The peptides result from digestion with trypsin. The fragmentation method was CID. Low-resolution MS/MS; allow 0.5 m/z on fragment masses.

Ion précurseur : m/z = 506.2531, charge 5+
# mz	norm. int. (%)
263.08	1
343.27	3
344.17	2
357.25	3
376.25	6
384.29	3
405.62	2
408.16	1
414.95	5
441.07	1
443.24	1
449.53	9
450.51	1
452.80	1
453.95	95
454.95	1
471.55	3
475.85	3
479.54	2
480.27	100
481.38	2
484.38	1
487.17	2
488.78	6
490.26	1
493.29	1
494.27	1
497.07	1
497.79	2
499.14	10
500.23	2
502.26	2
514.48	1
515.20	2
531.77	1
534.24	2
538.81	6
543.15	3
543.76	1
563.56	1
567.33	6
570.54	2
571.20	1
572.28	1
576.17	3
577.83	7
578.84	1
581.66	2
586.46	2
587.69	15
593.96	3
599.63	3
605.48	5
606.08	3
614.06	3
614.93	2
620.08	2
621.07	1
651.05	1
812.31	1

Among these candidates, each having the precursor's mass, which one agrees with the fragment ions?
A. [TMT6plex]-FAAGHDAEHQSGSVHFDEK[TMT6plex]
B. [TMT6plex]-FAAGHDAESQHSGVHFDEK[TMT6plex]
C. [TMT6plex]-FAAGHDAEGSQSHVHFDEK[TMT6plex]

Answer: C, [TMT6plex]-FAAGHDAEGSQSHVHFDEK[TMT6plex]. Matching the b and y ions to the spectrum gives 19 for A, 19 for B and 22 for C.

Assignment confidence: high
Annotation: 357.25: b5++; 376.25: y1; 384.29: y4++; 487.17: y2-H2O; 543.15: b9++; 576.17: b4; 587.69: b15+++; 620.08: y3; 621.07: y3 isotope